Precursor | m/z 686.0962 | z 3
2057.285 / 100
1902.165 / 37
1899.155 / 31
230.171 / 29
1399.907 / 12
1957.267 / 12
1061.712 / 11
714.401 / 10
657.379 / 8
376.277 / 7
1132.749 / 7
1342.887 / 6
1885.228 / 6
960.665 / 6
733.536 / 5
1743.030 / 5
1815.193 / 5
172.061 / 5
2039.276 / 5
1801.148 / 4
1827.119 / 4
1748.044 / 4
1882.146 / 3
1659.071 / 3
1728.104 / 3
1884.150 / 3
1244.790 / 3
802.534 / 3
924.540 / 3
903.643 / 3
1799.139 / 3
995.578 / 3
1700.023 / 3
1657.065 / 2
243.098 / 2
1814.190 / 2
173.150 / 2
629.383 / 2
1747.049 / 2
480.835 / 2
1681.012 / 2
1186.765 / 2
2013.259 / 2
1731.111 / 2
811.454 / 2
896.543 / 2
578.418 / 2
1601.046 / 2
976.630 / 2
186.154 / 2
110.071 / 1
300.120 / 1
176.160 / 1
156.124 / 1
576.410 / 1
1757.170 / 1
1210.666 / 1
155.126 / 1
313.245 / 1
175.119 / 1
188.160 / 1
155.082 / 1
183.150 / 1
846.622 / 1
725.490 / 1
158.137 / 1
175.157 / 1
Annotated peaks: 376.277 = y1 +K[+229.1629], 733.536 = y2 +K[+229.1629], 846.622 = y3 +I, 903.643 = y4 +G, 960.665 = y5 +G, 480.835 = y5(2+), 1061.712 = y6 +T, 1132.749 = y7 +A, 1342.887 = y9 +PL, 1399.907 = y10 +G, 657.379 = b4, 714.401 = b5 +G, 811.454 = b6 +P, 924.540 = b7 +L, 995.578 = b8 +A, 1210.666 = b11 +TGG, 1681.012 = b13 +IK[+229.1629], 629.383 = a4, 896.543 = a7, 230.171 = cleaved tag
Match: [+229.1629]-AAGK[+100.0160]GPLATGGIK[+229.1629]K[+229.1629]
Confidence: 90%
Alternatives: n/a
Cleavages seen: 10 of 13
Source protein: Translation machinery-associated protein 7 (TMA7, Q9Y2S6)
Protein positions: 47-60
Organism: Homo sapiens
Precursor neutral mass: 2055.267 Da

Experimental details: The biological source of the sample is Homo sapiens. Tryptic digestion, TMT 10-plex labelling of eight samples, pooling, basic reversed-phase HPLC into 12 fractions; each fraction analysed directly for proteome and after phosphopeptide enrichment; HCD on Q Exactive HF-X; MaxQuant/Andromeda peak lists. Experimental condition: strain: iPSC line with NKX2-1 GFP and SFTPC tdTomato reporters; material: iPSC-derived alveolar epithelial type 2 cells; genotype: doxycycline-inducible KRAS G12D in AAVS1; extract: whole proteome; tmt mix: doxycycline vs vehicle. The protease here was trypsin. Instrument | Q Exactive HF-X. Where isotope peaks gave a fragment's charge, it was converted to its singly charged m/z.